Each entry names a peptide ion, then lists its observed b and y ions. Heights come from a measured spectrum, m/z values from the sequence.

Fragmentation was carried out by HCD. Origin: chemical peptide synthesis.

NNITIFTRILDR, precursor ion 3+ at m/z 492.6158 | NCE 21
175.12 | 18 y1; 229.09 | 249 b2;
336.71 | 7 y5++; 342.18 | 109 b3;
387.24 | 26 y6++; 403.23 | 10 y3;
460.77 | 202 y7++; 516.31 | 4 y4;
517.31 | 286 y8++; 567.84 | 1000 y9++;
624.38 | 625 y10++; 681.40 | 94 y11++

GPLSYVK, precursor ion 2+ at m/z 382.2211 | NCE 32
147.11 | 632 y1; 155.08 | 1000 b2;
246.18 | 668 y2; 268.17 | 49 b3;
353.71 | 316 y6++; 355.20 | 21 b4;
409.24 | 249 y3; 496.28 | 854 y4;
609.36 | 845 y5; 706.41 | 24 y6

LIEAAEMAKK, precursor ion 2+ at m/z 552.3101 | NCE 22
147.11 | 147 y1; 227.18 | 540 b2;
356.22 | 122 b3; 427.26 | 31 b4;
439.23 | 287 y8++; 495.77 | 208 y9++;
606.33 | 51 y5; 627.33 | 25 b6;
677.37 | 146 y6; 748.40 | 259 y7;
877.44 | 1000 y8

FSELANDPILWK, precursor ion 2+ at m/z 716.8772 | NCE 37
147.11 | 327 y1; 235.11 | 405 b2;
333.19 | 981 y2; 364.15 | 311 b3;
446.28 | 647 y3; 477.23 | 54 b4;
548.27 | 14 b5; 559.36 | 65 y4;
656.41 | 1000 y5; 662.31 | 10 b6;
771.44 | 96 y6; 777.34 | 13 b7;
885.48 | 149 y7; 956.52 | 248 y8;
1069.60 | 89 y9; 1198.65 | 23 y10;
1285.68 | 23 y11

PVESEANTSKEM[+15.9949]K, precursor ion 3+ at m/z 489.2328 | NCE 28
147.11 | 45 y1; 197.13 | 351 b2;
294.15 | 100 y2; 319.66 | 40 y5++;
326.17 | 105 b3; 370.19 | 90 y6++;
423.19 | 76 y3; 427.21 | 40 y7++;
462.73 | 79 y8++; 527.25 | 62 y9++;
542.25 | 78 b5; 551.29 | 54 y4;
570.76 | 246 y10++; 586.78 | 77 b11++;
613.28 | 89 b6; 635.28 | 1000 y11++;
638.32 | 141 y5; 684.82 | 492 y12++;
739.37 | 107 y6; 853.41 | 44 y7;
924.45 | 48 y8

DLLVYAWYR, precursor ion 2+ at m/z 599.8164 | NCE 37
175.12 | 189 y1; 229.12 | 828 b2;
338.18 | 70 y2; 342.20 | 270 b3;
441.27 | 20 b4; 524.26 | 115 y3;
595.30 | 276 y4; 758.36 | 1000 y5;
857.43 | 640 y6; 970.51 | 302 y7

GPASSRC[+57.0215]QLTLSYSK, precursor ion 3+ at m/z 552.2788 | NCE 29
147.11 | 69 y1; 155.08 | 260 b2;
199.11 | 11 y3++; 226.12 | 98 b3;
234.14 | 97 y2; 278.65 | 4 b6++;
299.17 | 11 y5++; 313.15 | 20 b4;
397.21 | 49 y3; 400.18 | 8 b5;
422.69 | 32 b8++; 479.23 | 28 b9++;
484.24 | 112 y4; 529.76 | 20 b10++;
556.28 | 13 b6; 586.30 | 7 b11++;
597.32 | 87 y5; 628.33 | 35 y10++;
629.81 | 14 b12++; 671.84 | 175 y11++;
698.37 | 172 y6; 711.35 | 9 b13++;
715.36 | 611 y12++; 750.88 | 1000 y13++;
799.40 | 25 y14++; 811.46 | 44 y7;
844.37 | 33 b8; 939.51 | 7 y8;
957.46 | 14 b9; 1058.50 | 6 b10;
1099.55 | 8 y9

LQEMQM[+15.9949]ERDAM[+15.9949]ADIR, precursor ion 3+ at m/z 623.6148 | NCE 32
175.12 | 122 y1; 242.15 | 324 b2;
288.20 | 1000 y2; 371.19 | 73 b3;
502.23 | 62 b4; 620.28 | 81 y10++;
684.31 | 101 y11++; 749.83 | 224 y12++;
814.35 | 532 y13++; 878.38 | 169 y14++;
1062.47 | 33 b8

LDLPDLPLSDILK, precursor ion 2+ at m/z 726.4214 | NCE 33
147.11 | 144 y1; 229.12 | 448 b2;
260.20 | 90 y2; 342.20 | 103 b3;
373.28 | 66 y3; 393.24 | 70 y7++;
439.26 | 93 b4; 488.31 | 41 y4;
554.28 | 102 b5; 555.82 | 561 y10++;
575.34 | 111 y5; 612.37 | 110 y11++;
667.37 | 47 b6; 785.48 | 1000 y7;
877.50 | 41 b8; 898.56 | 210 y8;
1013.59 | 206 y9; 1110.64 | 773 y10;
1338.75 | 40 y12

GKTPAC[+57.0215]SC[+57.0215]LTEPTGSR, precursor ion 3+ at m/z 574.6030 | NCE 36
175.12 | 53 y1; 186.12 | 147 b2;
259.14 | 206 y5++; 287.17 | 73 b3;
319.17 | 89 y3; 420.22 | 181 y4;
517.27 | 1000 y5; 615.29 | 31 b6;
646.32 | 201 y6; 702.32 | 14 b13++;
702.32 | 14 b7; 747.36 | 335 y7;
860.45 | 90 y8; 862.35 | 42 b8;
975.44 | 28 b9; 1020.48 | 32 y9

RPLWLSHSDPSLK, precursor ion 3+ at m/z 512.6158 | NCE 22
147.11 | 43 y1; 260.20 | 11 y2;
367.25 | 7 b3; 377.22 | 13 b6++;
392.20 | 51 y7++; 435.72 | 36 y8++;
444.28 | 503 y4; 445.75 | 68 b7++;
489.27 | 30 b8++; 492.26 | 11 y9++;
546.78 | 1000 b9++; 553.32 | 22 b4;
559.31 | 12 y5; 638.83 | 41 b11++;
646.34 | 61 y6; 666.41 | 28 b5;
690.37 | 13 y12++; 695.37 | 45 b12++;
753.44 | 49 b6; 783.40 | 23 y7;
870.43 | 22 y8

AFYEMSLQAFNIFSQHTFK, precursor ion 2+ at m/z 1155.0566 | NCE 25
147.11 | 37 y1; 294.18 | 56 y2;
382.18 | 95 b3; 395.23 | 205 y3;
511.22 | 378 b4; 532.29 | 232 y4;
642.26 | 165 b5; 660.35 | 61 y5;
729.29 | 179 b6; 747.38 | 431 y6;
834.43 | 212 y14++; 842.38 | 191 b7;
894.45 | 593 y7; 899.95 | 200 y15++;
964.47 | 255 y16++; 970.43 | 217 b8;
1007.53 | 247 y8; 1041.47 | 291 b9;
1046.00 | 333 y17++; 1121.57 | 593 y9;
1188.54 | 67 b10; 1268.64 | 754 y10;
1302.58 | 70 b11; 1339.68 | 1000 y11;
1415.67 | 220 b12; 1467.74 | 889 y12;
1580.82 | 237 y13; 1667.85 | 460 y14

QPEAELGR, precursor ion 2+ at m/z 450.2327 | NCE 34
175.12 | 544 y1; 232.14 | 521 y2;
345.22 | 779 y3; 386.20 | 113 y7++;
474.27 | 708 y4; 545.30 | 695 y5;
674.35 | 1000 y6; 725.35 | 31 b7;
771.40 | 138 y7

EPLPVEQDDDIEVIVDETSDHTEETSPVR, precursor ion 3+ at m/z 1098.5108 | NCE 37
175.12 | 1000 y1; 227.10 | 810 b2;
559.32 | 337 y5; 688.36 | 316 y6;
817.41 | 459 y7; 908.44 | 294 b8;
918.45 | 680 y8; 1055.51 | 993 y9;
1138.49 | 351 b10; 1257.57 | 467 y11;
1358.62 | 477 y12; 1487.66 | 697 y13;
1602.69 | 464 y14; 1701.76 | 667 y15